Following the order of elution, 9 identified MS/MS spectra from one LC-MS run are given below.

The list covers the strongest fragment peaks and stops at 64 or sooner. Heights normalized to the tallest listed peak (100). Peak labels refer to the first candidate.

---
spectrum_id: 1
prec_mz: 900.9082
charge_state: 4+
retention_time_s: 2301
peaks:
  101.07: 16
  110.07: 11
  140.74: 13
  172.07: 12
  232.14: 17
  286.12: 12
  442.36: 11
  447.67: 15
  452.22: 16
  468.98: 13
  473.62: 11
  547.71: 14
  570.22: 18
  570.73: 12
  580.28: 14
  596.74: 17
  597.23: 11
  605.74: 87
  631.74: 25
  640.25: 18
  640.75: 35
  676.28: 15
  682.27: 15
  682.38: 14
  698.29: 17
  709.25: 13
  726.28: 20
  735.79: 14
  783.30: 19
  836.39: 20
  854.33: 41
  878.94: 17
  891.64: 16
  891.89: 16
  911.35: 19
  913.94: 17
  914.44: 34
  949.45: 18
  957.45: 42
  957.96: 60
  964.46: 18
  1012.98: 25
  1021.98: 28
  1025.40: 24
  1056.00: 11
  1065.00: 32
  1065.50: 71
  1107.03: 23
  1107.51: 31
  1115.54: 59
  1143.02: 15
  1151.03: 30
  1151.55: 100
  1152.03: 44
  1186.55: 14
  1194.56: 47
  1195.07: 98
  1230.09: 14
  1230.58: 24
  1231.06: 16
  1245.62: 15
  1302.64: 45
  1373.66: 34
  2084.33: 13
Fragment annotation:
  232.14 y2 +GR
  452.22 y4 +GY
  580.28 y5 +Q
  836.39 y7 +QQ
  964.46 y8 +Q
  1245.62 y11 +PAL
  1302.64 y12 +G
  1373.66 y13 +A
  913.94 y18++
  957.45 y19++ +S
  1065.00 y21++ +SQ
  1115.54 y22++ +T
  1151.03 y23++ +A
  1194.56 y24++ +S
  1230.09 y25++ +A
  726.28 b7
  783.30 b8 +G
  854.33 b9 +A
  911.35 b10 +G
  1025.40 b12 +GG
  570.22 b13++ +N
  605.74 b14++ +A
  1012.98 y20-NH3++
  1056.00 y21-H2O++
  1107.03 y22-NH3++
  709.25 b7-NH3
  447.67 b10-NH3++
  596.74 b14-H2O++
  597.23 b14-NH3++
  640.25 b15-H2O++
  640.75 b15-NH3++
  676.28 b16-NH3++
  172.07 internal GN
  101.07 Imm-Q
  110.07 Imm-H
  914.44 y18++ iso1
  957.96 y19++ iso1
  1065.50 y21++ iso1
  1195.07 y24++ iso1
Candidates:
- NSSHDNAGAGGGNASATSQSAASSHAGPALQQQQGYGR with an M+3 precursor (0.90)
PTMs: none | Share of listed intensity explained: 68% | From protein: WRKY domain-containing protein (AXG93_3846s1090, A0A176VKW7) | Location: 560-597 | Order not fixed by the main ion series: N1-A7, S18-Q19, A21-H25, P28-L30, G35-Y36, G37-R38

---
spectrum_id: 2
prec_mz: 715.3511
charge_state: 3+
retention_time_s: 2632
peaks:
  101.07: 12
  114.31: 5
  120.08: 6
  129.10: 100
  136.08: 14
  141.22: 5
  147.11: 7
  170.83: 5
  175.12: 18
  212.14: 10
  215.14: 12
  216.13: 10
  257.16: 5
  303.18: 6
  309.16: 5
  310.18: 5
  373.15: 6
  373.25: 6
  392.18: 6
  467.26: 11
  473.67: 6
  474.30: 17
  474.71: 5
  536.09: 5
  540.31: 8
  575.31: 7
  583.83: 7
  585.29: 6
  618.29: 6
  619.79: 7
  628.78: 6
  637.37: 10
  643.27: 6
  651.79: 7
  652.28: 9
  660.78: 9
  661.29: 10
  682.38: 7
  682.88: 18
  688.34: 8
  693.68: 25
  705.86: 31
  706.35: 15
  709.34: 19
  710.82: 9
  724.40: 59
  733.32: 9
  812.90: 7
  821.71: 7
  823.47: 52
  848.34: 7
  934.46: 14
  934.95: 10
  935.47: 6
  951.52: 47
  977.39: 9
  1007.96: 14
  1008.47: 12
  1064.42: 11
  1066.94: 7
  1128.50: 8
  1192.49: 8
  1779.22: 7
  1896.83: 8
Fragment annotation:
  175.12 y1 +R
  373.25 y3 +VV
  474.30 y4 +T
  637.37 y5 +Y
  724.40 y6 +S
  823.47 y7 +V
  951.52 y8 +Q
  540.31 y9++ +K
  583.83 y10++ +S
  705.86 y12++ +DE
  812.90 y14++ +VD
  585.29 y15+++ +E
  934.46 y16++ +N
  1007.96 y17++ +M[+15.9949]
  618.29 b5
  733.32 b6 +D
  848.34 b7 +D
  977.39 b8 +E
  1064.42 b9 +S
  660.78 b11++ +KQ
  257.16 y2-NH3
  310.18 y5-H2O++
  467.26 y8-H2O++
  575.31 y10-NH3++
  212.14 b2-CH4SO
  373.15 b3-NH3
  651.79 b11-H2O++
  652.28 b11-NH3++
  693.68 precursor-CH4SO+++
  709.34 precursor-NH3+++
  216.13 internal SK
  101.07 Imm-Q
  136.08 Imm-Y
  661.29 b11++ iso1
Candidates:
- KM[+15.9949]NEVDDESKQVSYTVVR with an M+1 precursor (0.99)
PTMs: oxidation on M2 | Share of listed intensity explained: 61% | From protein: Uncharacterized protein (AXG93_1409s1230, A0A176WKT2) | Location: 151-168 | Order not fixed by the main ion series: none

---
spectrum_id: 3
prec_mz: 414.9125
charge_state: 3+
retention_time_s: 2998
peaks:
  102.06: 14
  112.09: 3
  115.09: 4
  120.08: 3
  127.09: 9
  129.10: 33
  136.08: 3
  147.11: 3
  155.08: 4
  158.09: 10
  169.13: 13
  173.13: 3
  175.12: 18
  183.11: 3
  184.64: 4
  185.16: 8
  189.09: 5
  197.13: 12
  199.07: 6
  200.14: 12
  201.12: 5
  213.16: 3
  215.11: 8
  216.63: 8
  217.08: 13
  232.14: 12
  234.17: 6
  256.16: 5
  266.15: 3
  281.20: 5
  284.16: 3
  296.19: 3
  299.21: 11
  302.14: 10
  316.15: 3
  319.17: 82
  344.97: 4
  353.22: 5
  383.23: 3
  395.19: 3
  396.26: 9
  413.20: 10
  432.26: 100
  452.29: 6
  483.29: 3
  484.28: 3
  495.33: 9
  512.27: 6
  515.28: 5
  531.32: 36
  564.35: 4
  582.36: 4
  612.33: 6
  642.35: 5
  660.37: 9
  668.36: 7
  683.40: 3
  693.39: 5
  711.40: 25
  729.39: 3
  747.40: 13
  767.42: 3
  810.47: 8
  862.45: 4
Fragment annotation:
  175.12 y1 +R
  232.14 y2 +G
  319.17 y3 +S
  432.26 y4 +L
  216.63 y4++
  531.32 y5 +V
  660.37 y6 +E
  747.40 y7 +S
  200.14 b2 +AK
  299.21 b3 +V
  396.26 b4 +P
  495.33 b5 +V
  582.36 b6 +S
  711.40 b7 +E
  810.47 b8 +V
  158.09 y1-NH3
  215.11 y2-NH3
  302.14 y3-NH3
  642.35 y6-H2O
  729.39 y7-H2O
  183.11 b2-NH3
  281.20 b3-H2O
  564.35 b6-H2O
  693.39 b7-H2O
  683.40 a7
  169.13 internal VP-CO
  173.13 internal LS-CO
  185.16 internal VL-CO
  189.09 internal SE-CO
  197.13 internal VP
  199.07 internal SE-H2O
  201.12 internal LS
  213.16 internal VL
  217.08 internal SE
  266.15 internal PVS-H2O
  284.16 internal PVS
  296.19 internal VPV
  316.15 internal VSE
  383.23 internal VPVS
  413.20 internal PVSE
  512.27 internal PVSEV
  102.06 Imm-E
  112.09 Imm-R-NH3
Candidates:
- AKVPVSEVLSGR with an M+1 precursor (0.98)
PTMs: none | Share of listed intensity explained: 81% | Order not fixed by the main ion series: A1-K2

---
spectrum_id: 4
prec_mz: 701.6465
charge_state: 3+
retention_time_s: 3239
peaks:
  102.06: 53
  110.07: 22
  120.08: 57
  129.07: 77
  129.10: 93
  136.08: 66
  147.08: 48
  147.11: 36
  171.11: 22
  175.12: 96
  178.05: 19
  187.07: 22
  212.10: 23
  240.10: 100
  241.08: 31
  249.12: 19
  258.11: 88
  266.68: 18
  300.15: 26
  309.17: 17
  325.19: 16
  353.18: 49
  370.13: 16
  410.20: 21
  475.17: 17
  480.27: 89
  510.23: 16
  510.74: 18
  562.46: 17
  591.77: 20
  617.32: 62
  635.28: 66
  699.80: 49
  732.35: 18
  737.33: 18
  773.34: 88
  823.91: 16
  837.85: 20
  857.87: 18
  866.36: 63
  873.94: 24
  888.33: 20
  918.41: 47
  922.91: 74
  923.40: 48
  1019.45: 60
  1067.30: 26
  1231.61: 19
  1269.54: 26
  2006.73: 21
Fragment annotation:
  175.12 y1 +R
  480.27 y4 +PAH
  617.32 y5 +H
  309.17 y5++
  732.35 y6 +D
  918.41 y8 +GE
  1019.45 y9 +T
  510.23 y9++
  591.77 y10++ +Y
  1269.54 y11 +S
  635.28 y11++
  699.80 y12++ +E
  773.34 y13++ +F
  837.85 y14++ +E
  866.36 y15++ +G
  922.91 y16++ +L
  258.11 b2 +EQ
  857.87 y15-NH3++
  240.10 b2-H2O
  241.08 b2-NH3
  353.18 b3-H2O
  410.20 b4-H2O
  102.06 a1
  187.07 internal GE
  300.15 internal LGE
  110.07 Imm-H
  120.08 Imm-F
  136.08 Imm-Y
  510.74 y9++ iso1
Candidates:
- EQLGEFESYTGEDHPAHR with an M+1 precursor (0.99)
PTMs: none | Share of listed intensity explained: 69% | From protein: P-type Ca(2+) transporter (AXG93_2139s1060, A0A176WLQ4) | Location: 577-594 | Order not fixed by the main ion series: E1-Q2, G11-E12, P15-H17

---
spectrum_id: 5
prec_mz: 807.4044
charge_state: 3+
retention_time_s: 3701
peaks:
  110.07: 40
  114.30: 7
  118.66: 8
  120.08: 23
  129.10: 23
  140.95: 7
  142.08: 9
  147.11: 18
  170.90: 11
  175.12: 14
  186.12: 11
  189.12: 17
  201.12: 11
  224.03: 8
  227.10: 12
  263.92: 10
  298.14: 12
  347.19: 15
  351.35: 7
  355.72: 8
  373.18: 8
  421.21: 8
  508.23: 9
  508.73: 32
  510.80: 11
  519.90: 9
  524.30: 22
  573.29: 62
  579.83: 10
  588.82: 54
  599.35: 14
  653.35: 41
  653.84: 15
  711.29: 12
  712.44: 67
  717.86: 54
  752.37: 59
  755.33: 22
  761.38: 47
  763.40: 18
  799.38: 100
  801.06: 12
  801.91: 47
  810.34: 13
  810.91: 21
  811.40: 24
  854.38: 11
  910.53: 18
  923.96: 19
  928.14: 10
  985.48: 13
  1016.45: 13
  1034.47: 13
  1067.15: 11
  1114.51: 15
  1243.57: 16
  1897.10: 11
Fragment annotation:
  147.11 y1 +K
  347.19 y3 +AE
  573.29 y5 +PE
  799.38 y7 +PE
  985.48 y9 +SV
  1114.51 y10 +E
  1243.57 y11 +E
  755.33 y13++ +HE
  854.38 y15++ +PT
  373.18 b3 +SRE
  599.35 b5 +IL
  712.44 b6 +L
  910.53 b8 +PT
  524.30 b9++ +H
  588.82 b10++ +E
  653.35 b11++ +E
  717.86 b12++ +E
  761.38 b13++ +S
  810.91 b14++ +V
  923.96 b16++ +PE
  129.10 y1-H2O
  752.37 b13-H2O++
  801.91 b14-H2O++
  801.06 precursor-H2O+++
  227.10 internal PE
  298.14 internal PEA
  110.07 Imm-H
  811.40 b14++ iso1
Candidates:
- SREILLPTHEEESVPEPEAEK with an M+1 precursor (0.99)
PTMs: none | Share of listed intensity explained: 71% | From protein: Uncharacterized protein (AXG93_2381s1380, A0A176VQ56) | Order not fixed by the main ion series: S1-E3, P7-T8, P15-E16, P17-E18, A19-E20

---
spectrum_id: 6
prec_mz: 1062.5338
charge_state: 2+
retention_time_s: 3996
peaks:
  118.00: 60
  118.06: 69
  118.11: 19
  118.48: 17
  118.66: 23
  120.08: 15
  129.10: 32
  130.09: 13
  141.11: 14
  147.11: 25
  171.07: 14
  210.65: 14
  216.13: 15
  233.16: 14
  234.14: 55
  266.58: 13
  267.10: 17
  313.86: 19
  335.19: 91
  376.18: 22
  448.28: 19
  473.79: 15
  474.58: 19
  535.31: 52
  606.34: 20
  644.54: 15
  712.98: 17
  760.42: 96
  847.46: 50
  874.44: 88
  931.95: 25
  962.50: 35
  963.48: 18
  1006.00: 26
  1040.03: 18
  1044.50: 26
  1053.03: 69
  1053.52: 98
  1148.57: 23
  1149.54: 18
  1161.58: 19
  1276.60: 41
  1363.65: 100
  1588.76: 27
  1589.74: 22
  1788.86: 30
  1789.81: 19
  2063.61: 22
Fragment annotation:
  147.11 y1 +K
  234.14 y2 +S
  335.19 y3 +T
  448.28 y4 +L
  535.31 y5 +S
  606.34 y6 +A
  760.42 y8 +PG
  1161.58 y12
  874.44 y17++
  931.95 y18++ +D
  376.18 b3 +IFD
  847.46 b7
  962.50 b8 +D
  1148.57 b10 +GE
  1276.60 b11 +Q
  1363.65 b12 +S
  1588.76 b15 +PGA
  1788.86 b17 +SL
  129.10 y1-H2O
  130.09 y1-NH3
  216.13 y2-H2O
  233.16 a2
  1053.03 precursor-H2O++
  1053.52 precursor-NH3++
  120.08 Imm-F
Candidates:
- IFDTTLRDGEQSPGASLTSK with an M+1 precursor (0.99)
PTMs: none | Share of listed intensity explained: 68% | From protein: 2-isopropylmalate synthase (AXG93_1200s1730, A0A176WL07) | Location: 101-120 | Order not fixed by the main ion series: I1-F2, T4-R7, G9-E10, P13-G14

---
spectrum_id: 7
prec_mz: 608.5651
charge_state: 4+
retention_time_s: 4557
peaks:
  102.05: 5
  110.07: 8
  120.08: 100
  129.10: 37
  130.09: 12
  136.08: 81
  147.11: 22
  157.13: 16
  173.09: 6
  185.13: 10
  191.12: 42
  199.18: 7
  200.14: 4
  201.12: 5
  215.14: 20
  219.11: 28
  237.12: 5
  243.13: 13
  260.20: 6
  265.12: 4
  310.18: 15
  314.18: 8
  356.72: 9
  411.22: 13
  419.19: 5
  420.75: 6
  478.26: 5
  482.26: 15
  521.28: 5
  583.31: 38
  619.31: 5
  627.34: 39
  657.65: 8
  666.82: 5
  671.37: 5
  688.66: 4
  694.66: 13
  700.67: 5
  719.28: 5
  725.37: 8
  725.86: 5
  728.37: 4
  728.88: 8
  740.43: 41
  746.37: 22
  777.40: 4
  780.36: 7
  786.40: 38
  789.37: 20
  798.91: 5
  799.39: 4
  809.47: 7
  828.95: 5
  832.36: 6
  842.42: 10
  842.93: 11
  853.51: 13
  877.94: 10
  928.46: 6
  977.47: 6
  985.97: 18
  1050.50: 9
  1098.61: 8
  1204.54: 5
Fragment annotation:
  147.11 y1 +K
  310.18 y2 +Y
  411.22 y3 +T
  482.26 y4 +A
  583.31 y5 +T
  746.37 y6 +Y
  1204.54 y10
  666.82 y11++ +K
  789.37 y14++ +SSA
  627.34 b5
  314.18 b5++
  740.43 b6 +I
  853.51 b7 +L
  1098.61 b10 +SSA
  671.37 b12++ +KD
  728.88 b13++ +D
  786.40 b14++ +D
  842.93 b15++ +L
  129.10 y1-H2O
  130.09 y1-NH3
  728.37 y6-H2O
  780.36 y14-H2O++
  777.40 b14-H2O++
  199.18 a2
  173.09 internal TA
  200.14 internal AK
  201.12 internal LS
  237.12 internal YT-CO
  265.12 internal YT
  102.05 Imm-E
  136.08 Imm-Y
Candidates:
- ILREDILSSAKDDDLYTATYK with an M+1 precursor (0.99)
PTMs: none | Share of listed intensity explained: 55% | From protein: FAD-binding PCMH-type domain-containing protein (MARPO_0013s0153, A0A2R6XIP6) | Location: 508-528 | Order not fixed by the main ion series: I1-D5, S8-A10

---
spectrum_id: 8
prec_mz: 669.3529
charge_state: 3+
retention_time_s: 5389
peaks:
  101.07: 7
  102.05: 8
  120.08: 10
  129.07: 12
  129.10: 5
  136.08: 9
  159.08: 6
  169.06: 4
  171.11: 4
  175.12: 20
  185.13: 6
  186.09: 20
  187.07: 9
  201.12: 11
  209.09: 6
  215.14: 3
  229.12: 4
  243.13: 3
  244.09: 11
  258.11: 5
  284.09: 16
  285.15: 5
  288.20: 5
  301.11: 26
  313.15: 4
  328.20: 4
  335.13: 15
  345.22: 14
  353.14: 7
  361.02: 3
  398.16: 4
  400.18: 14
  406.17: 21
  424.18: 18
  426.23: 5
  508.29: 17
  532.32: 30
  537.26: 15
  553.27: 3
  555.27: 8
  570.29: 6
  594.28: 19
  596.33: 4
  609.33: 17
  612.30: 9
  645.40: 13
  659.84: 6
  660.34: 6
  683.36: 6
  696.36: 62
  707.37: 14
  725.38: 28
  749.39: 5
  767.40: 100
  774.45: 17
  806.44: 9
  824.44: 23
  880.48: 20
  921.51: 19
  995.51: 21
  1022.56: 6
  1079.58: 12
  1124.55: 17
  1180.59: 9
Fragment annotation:
  175.12 y1 +R
  288.20 y2 +L
  345.22 y3 +G
  508.29 y4 +Y
  609.33 y5 +T
  696.36 y6 +S
  767.40 y7 +A
  880.48 y8 +I
  995.51 y9 +D
  1180.59 y11 +GQ
  555.27 b6
  612.30 b7 +G
  725.38 b8 +L
  824.44 b9 +V
  1124.55 b12 +GQD
  328.20 y3-NH3
  749.39 y7-H2O
  209.09 b2-H2O
  353.14 b4-H2O
  424.18 b5-H2O
  537.26 b6-H2O
  594.28 b7-H2O
  707.37 b8-H2O
  806.44 b9-H2O
  102.05 a1
  159.08 internal SA
  171.11 internal IG
  185.13 internal AI
  186.09 internal GQ
  201.12 internal DI-CO
  229.12 internal DI
  244.09 internal QD
  285.15 internal VGQ
  301.11 internal GQD
  313.15 internal PGSA
  400.18 internal VGQD
  426.23 internal PGSAI
  101.07 Imm-Q
  136.08 Imm-Y
Candidates:
- EPGSAIGLVGQDIASTYGLR with an M+2 precursor (0.99)
PTMs: none | Share of listed intensity explained: 72% | Order not fixed by the main ion series: E1-I6, G10-Q11

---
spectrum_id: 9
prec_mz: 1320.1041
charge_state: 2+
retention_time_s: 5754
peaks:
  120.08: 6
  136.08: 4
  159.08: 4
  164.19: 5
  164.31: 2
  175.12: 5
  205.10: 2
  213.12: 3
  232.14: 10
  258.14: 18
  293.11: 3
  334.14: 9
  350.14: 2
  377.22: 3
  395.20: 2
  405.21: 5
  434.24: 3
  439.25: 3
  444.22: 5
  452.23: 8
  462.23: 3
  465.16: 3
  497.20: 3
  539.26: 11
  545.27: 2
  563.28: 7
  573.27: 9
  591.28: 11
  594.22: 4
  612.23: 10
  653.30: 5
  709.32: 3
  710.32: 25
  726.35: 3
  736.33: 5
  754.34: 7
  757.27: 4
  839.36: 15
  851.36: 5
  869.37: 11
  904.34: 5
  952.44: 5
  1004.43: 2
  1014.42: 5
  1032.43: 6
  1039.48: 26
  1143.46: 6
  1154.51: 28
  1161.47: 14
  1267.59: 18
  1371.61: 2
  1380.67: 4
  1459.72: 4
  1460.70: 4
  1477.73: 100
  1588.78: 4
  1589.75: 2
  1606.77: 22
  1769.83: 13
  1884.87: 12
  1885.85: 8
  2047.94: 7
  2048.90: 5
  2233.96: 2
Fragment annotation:
  175.12 y1 +R
  232.14 y2 +G
  395.20 y3 +Y
  452.23 y4 +G
  539.26 y5 +S
  653.30 y6 +N
  710.32 y7 +G
  839.36 y8 +E
  952.44 y9 +L
  1039.48 y10 +S
  1154.51 y11 +D
  1267.59 y12 +L
  1380.67 y13 +L
  1477.73 y14 +P
  1606.77 y15 +E
  1769.83 y16 +Y
  1884.87 y17 +D
  2047.94 y18 +Y
  159.08 b2 +TG
  258.14 b3 +V
  405.21 b4 +F
  462.23 b5 +G
  591.28 b6 +E
  754.34 b7 +Y
  869.37 b8 +D
  1032.43 b9 +Y
  1161.47 b10 +E
  1371.61 b12 +PL
  1459.72 y14-H2O
  1460.70 y14-NH3
  1589.75 y15-NH3
  573.27 b6-H2O
  736.33 b7-H2O
  851.36 b8-H2O
  1014.42 b9-H2O
  1143.46 b10-H2O
  377.22 a4
  434.24 a5
  563.28 a6
  726.35 a7
  205.10 internal FG
  293.11 internal EY
  334.14 internal FGE
  350.14 internal GEY
  439.25 internal PLLD
  465.16 internal GEYD
  497.20 internal FGEY
  120.08 Imm-F
  136.08 Imm-Y
Candidates:
- TGVFGEYDYEPLLDSLEGNSGYGR with an M+1 precursor (0.99)
PTMs: none | Share of listed intensity explained: 88% | From protein: Alpha-1,4 glucan phosphorylase (AXG93_1335s1250, A0A176W7D3) | Location: 760-783 | Order not fixed by the main ion series: T1-G2

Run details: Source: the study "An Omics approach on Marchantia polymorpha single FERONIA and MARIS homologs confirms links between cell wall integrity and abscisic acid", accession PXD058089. Sample species: Marchantia polymorpha. Conditions of this sample: run type: fraction series; material: thallus with rhizoids; pooled conditions: Tak-1, Tak-2, Mpfer-1, Mpmri-1; extract: strong cation exchange fractionation; fraction: SCX fraction 8. Protease used: trypsin. Setup: Q Exactive Plus, HCD.